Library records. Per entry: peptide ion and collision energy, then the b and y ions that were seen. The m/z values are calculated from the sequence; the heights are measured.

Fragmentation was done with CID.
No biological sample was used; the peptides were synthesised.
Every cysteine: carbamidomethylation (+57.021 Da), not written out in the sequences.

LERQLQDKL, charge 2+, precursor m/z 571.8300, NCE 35
243.134	7.80 [b2]
252.145	0.26 [y4++]
260.197	20.35 [y2]
264.150	1.23 [b4++]
372.716	0.99 [y6++]
375.224	12.56 [y3]
384.722	0.73 [b6++]
399.235	10.75 [b3]
442.235	9.33 [b7++]
450.767	30.22 [y7++]
503.282	4.79 [y4]
506.283	43.09 [b8++]
515.288	92.38 [y8++]
527.294	12.22 [b4]
616.366	2.78 [y5]
640.378	42.63 [b5]
744.425	2.65 [y6]
768.436	84.33 [b6]
883.463	100.00 [b7]
900.526	5.65 [y7]
1011.558	4.32 [b8]
1029.569	0.60 [y8]

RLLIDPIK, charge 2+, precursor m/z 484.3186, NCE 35
147.113	4.24 [y1]
248.684	0.18 [b4++]
260.197	2.55 [y2]
270.192	0.74 [b2]
293.184	0.12 [y5++]
306.197	0.35 [b5++]
349.726	0.94 [y6++]
354.724	1.47 [b6++]
357.250	69.19 [y3]
383.277	1.52 [b3]
406.268	3.55 [y7++]
411.266	1.81 [b7++]
472.277	3.70 [y4]
496.361	1.05 [b4]
585.361	1.20 [y5]
611.388	100.00 [b5]
698.445	0.47 [y6]
708.440	4.22 [b6]
811.529	1.07 [y7]
821.524	14.93 [b7]

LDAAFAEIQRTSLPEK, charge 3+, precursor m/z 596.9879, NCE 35
187.108	0.34 [y3++]
229.118	9.36 [b2]
243.650	0.20 [y4++]
276.155	0.15 [y2]
287.166	0.14 [y5++]
300.155	5.31 [b3]
371.193	5.20 [b4]
373.208	1.88 [y3]
415.740	2.37 [y7++]
479.769	2.48 [y8++]
486.292	0.85 [y4]
518.261	4.90 [b5]
536.311	2.76 [y9++]
558.296	2.69 [b10++]
573.324	1.00 [y5]
589.298	1.11 [b6]
600.833	0.20 [y10++]
608.820	0.33 [b11++]
636.351	42.21 [y11++]
652.336	0.71 [b12++]
674.372	2.55 [y6]
708.878	0.84 [b13++]
709.886	89.50 [y12++]
718.341	1.11 [b7]
745.404	31.93 [y13++]
757.404	0.47 [b14++]
780.923	100.00 [y14++]
821.925	0.94 [b15++]
830.473	0.72 [y7]
831.425	0.88 [b8]
838.436	23.12 [y15++]
958.532	0.14 [y8]
959.483	0.63 [b9]
1071.616	0.03 [y9]
1115.584	0.02 [b10]
1200.658	0.02 [y10]
1271.695	0.01 [y11]
1303.664	0.08 [b12]
1416.748	0.09 [b13]
1513.801	0.01 [b14]

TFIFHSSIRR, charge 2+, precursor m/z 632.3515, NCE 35
249.123	46.78 [b2]
309.688	2.31 [y5++]
331.220	3.32 [y2]
362.207	30.79 [b3]
367.187	1.55 [b6++]
378.217	17.40 [y6++]
444.304	9.03 [y3]
451.751	36.89 [y7++]
467.245	2.00 [b8++]
508.293	45.41 [y8++]
509.276	9.65 [b4]
531.336	14.51 [y4]
545.296	13.13 [b9++]
618.368	52.39 [y5]
646.335	14.28 [b5]
733.367	16.21 [b6]
755.427	23.67 [y6]
820.399	5.06 [b7]
902.495	14.16 [y7]
933.483	10.06 [b8]
1015.580	4.57 [y8]
1089.584	100.00 [b9]

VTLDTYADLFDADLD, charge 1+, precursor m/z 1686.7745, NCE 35
530.282	3.35 [b5]
548.220	1.81 [y5]
693.345	6.24 [b6]
764.383	6.73 [b7]
808.372	15.94 [y7]
879.409	11.76 [b8]
923.399	11.24 [y8]
992.494	37.23 [b9]
994.436	23.06 [y9]
1139.562	42.04 [b10]
1157.500	8.13 [y10]
1254.589	31.05 [b11]
1258.547	8.84 [y11]
1325.626	34.79 [b12]
1373.574	1.70 [y12]
1440.653	89.70 [b13]
1486.658	9.68 [y13]
1553.737	100.00 [b14]
1587.706	0.84 [y14]

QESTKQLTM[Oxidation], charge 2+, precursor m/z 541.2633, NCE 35
166.053	49.02 [y1]
258.108	19.23 [b2]
267.101	100.00 [y2]
345.140	3.12 [b3]
380.185	17.68 [y3]
408.217	2.19 [b7++]
412.713	40.65 [y7++]
446.188	3.36 [b4]
477.234	5.58 [y8++]
508.244	43.04 [y4]
574.283	2.98 [b5]
636.339	37.92 [y5]
702.342	0.57 [b6]
737.386	18.44 [y6]
815.426	22.39 [b7]
824.418	56.49 [y7]
916.473	35.08 [b8]
953.461	2.26 [y8]

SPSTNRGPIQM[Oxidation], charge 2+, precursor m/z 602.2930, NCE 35
185.092	3.81 [b2]
272.124	3.29 [b3]
294.112	28.74 [y2]
359.189	0.15 [y6++]
373.172	1.86 [b4]
399.199	3.03 [b8++]
407.196	3.76 [y3]
455.741	11.42 [b9++]
466.735	2.24 [y8++]
487.215	6.30 [b5]
504.249	18.41 [y4]
510.251	39.72 [y9++]
519.770	68.95 [b10++]
558.777	29.49 [y10++]
561.270	41.04 [y5]
643.316	33.74 [b6]
700.337	18.92 [b7]
717.371	9.84 [y6]
797.390	3.52 [b8]
831.414	20.31 [y7]
910.474	100.00 [b9]
932.462	10.19 [y8]
1019.494	12.98 [y9]
1038.533	47.14 [b10]

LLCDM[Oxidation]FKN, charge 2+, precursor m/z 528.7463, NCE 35
227.175	22.51 [b2]
261.156	5.04 [y2]
278.133	0.28 [y4++]
387.206	11.10 [b3]
408.224	7.28 [y3]
415.662	28.30 [y6++]
462.720	8.03 [b7++]
472.204	20.57 [y7++]
502.233	6.96 [b4]
555.260	7.95 [y4]
649.268	5.62 [b5]
670.286	19.59 [y5]
796.337	17.59 [b6]
830.317	100.00 [y6]
924.432	25.63 [b7]
943.401	5.24 [y7]

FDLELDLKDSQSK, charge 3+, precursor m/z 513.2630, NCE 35
147.113	0.18 [y1]
225.121	0.57 [y4++]
234.145	0.89 [y2]
263.103	36.69 [b2]
282.635	0.26 [y5++]
346.682	3.55 [y6++]
362.203	0.15 [y3]
376.187	5.30 [b3]
403.224	90.09 [y7++]
449.235	5.75 [y4]
460.738	8.67 [y8++]
505.229	3.70 [b4]
517.280	7.15 [y9++]
545.277	0.85 [b9++]
564.262	12.48 [y5]
581.801	36.45 [y10++]
588.793	0.29 [b10++]
618.313	1.98 [b5]
652.822	0.09 [b11++]
692.357	3.40 [y6]
695.857	100.00 [y12++]
696.338	100.00 [b12++]
733.340	15.19 [b6]
805.441	2.42 [y7]
846.424	1.06 [b7]
920.468	1.12 [y8]
974.519	0.03 [b8]
1033.552	0.83 [y9]
1089.546	0.01 [b9]
1162.595	0.12 [y10]
1176.578	0.01 [b10]